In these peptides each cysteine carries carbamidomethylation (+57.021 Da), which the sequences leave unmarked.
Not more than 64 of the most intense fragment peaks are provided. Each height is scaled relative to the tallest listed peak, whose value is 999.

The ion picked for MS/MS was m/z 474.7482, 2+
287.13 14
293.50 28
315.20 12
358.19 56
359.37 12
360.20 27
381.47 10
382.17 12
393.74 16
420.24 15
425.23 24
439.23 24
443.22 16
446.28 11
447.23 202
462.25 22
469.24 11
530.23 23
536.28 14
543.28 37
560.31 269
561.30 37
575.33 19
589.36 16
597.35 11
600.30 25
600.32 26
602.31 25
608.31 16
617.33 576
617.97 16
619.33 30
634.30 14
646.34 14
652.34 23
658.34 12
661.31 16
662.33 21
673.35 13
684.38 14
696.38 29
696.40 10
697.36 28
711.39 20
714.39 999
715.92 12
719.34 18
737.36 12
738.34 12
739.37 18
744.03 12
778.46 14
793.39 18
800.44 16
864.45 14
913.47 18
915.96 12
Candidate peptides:
1) AYPGLSNAR	very high, 99%
Calculated mass: 947.4825 Da
Precursor mass error: -0.7 ppm
Matched intensity: 73%
Bonds covered: 6 of 8
Source protein: Dual-specificity RNA methyltransferase RlmN (rlmN, B8GXM4)
Precursor neutral mass: 947.482 Da
Residues whose order the peaks leave open: N7-R9
Marked peaks:
y7: 714.39
y6: 617.33
y5: 560.31
y4: 447.23
y5-NH3: 543.28
y7-H2O: 696.38
y7-NH3: 697.36
y3: 360.20
y6-NH3: 600.32
y8++: 439.23

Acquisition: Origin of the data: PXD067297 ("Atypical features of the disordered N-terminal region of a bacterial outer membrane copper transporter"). The sample was taken from Caulobacter vibrioides NA1000. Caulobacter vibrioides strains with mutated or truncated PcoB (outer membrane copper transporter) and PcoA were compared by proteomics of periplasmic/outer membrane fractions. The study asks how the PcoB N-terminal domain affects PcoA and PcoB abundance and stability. Recorded for this sample: strain: NA1000; medium: PYE. Digestion protease: trypsin. The data come from timsTOF Pro.